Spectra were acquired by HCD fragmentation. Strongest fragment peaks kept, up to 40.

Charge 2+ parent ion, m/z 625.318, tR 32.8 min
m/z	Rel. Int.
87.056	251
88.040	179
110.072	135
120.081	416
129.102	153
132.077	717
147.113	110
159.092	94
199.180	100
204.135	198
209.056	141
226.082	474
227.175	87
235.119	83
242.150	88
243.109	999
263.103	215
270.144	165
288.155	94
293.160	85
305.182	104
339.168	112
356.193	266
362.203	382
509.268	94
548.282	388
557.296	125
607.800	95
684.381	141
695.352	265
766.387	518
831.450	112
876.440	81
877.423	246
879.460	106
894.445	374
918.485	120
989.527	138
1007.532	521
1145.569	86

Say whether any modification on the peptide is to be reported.
None.

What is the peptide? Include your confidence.
  NQLQAFWGTGK, probability 0.99

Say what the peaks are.
147.113 y1, 204.135 y2, 305.182 y3, 362.203 y4, 548.282 y5, 695.352 y6, 766.387 y7, 894.445 y8, 1007.532 y9, 243.109 b2, 356.193 b3, 129.102 y1-18, 288.155 y3-17, 876.440 y8-18, 877.423 y8-17, 989.527 y9-18, 226.082 b2-17, 339.168 b3-17, 87.056 a1, 242.150 int(QL), 120.081 imm F, 159.092 imm W

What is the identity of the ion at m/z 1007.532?
m/z 1007.532: y9, the last 9 residues (LQAFWGTGK), charge 1+.

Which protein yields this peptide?
Nucleoporin p54 (NUP54, Q7Z3B4), residues 142 to 152.

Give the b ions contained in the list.
b2 and b3.

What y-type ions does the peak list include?
y1, y2, y3, y4, y5, y6, y7, y8 and y9.